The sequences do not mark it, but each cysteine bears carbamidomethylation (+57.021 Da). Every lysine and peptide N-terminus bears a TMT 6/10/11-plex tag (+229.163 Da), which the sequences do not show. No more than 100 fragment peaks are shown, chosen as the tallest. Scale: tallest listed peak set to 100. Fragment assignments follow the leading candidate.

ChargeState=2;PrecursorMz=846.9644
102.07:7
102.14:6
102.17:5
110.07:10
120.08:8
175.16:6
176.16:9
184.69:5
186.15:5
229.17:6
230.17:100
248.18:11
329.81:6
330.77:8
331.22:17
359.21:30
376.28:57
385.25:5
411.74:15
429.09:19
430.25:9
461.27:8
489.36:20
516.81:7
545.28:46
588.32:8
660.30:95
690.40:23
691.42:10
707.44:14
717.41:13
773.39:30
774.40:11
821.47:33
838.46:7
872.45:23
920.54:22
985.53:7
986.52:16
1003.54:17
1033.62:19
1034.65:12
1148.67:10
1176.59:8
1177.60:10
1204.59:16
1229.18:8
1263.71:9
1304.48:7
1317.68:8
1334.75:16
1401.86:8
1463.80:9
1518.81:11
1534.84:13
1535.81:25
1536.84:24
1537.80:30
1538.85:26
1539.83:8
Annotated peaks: 376.28 y1; 489.36 y2; 707.44 y3; 821.47 y4; 920.54 y5; 1033.62 y6; 1148.67 y7; 359.21 b1; 430.25 b2; 545.28 b3; 660.30 b4; 773.39 b5; 872.45 b6; 986.52 b7; 690.40 y3-NH3; 1317.68 y9-NH3; 331.22 a1; 838.46 prec-NH3++; 230.17 cleaved tag
Ranking:
1) EADDIVNW[+31.9898]LK: strong, 90%
Mods: dioxidation on W8; Monoisotopic mass: 1691.9136 Da; Precursor mass error: +0.4 ppm; Protein match: Protein disulfide-isomerase (P4hb, P04785); Organism: Rattus norvegicus; Measured neutral mass: 1691.914 Da; Order not fixed by the main ion series: none

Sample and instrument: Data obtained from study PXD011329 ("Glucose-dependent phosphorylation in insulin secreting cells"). Sampled organism(s): Rattus norvegicus. Conditions of this sample: strain: INS-1E; material: cell lysate; medium: Krebs-Ringer bicarbonate HEPES buffer; multiplexed conditions: high glucose 16.7 mM and low glucose 2.5 mM at 5, 30 and 60 min. Proteins were digested with trypsin. Data were collected on LTQ Orbitrap Elite.